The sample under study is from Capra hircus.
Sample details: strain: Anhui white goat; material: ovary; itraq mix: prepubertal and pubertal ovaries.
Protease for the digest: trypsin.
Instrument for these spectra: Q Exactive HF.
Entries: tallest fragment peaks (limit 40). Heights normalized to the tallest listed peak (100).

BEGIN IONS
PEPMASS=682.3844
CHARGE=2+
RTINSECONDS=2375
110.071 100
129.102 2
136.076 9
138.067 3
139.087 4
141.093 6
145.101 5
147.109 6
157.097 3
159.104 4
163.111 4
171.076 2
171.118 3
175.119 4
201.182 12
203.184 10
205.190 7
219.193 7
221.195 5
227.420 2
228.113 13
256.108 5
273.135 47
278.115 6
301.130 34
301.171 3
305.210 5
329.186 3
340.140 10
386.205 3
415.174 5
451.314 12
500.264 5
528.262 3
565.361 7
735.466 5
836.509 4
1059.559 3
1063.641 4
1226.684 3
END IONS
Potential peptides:
  HYGGLTGLNK(itraq8), very strong
Modified residues: an iTRAQ 8-plex tag on K10 | Formula: C54[13C]7H98N17[15N]O17 | Matched intensity: 69% | Backbone bonds with an ion: 7 of 9 | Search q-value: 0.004 | Measured neutral mass: 1362.754 Da
Peak annotations:
- 110.071: imm H
- 136.076: imm Y
- 273.135: a2
- 278.115: int. YGG
- 301.130: b2
- 305.210: intact tag
- 340.140: b3-H2O
- 386.205: int. TGLN
- 415.174: b4
- 451.314: y1
- 500.264: a5
- 528.262: b5
- 565.361: y2
- 735.466: y4
- 836.509: y5
- 1063.641: y8
- 1226.684: y9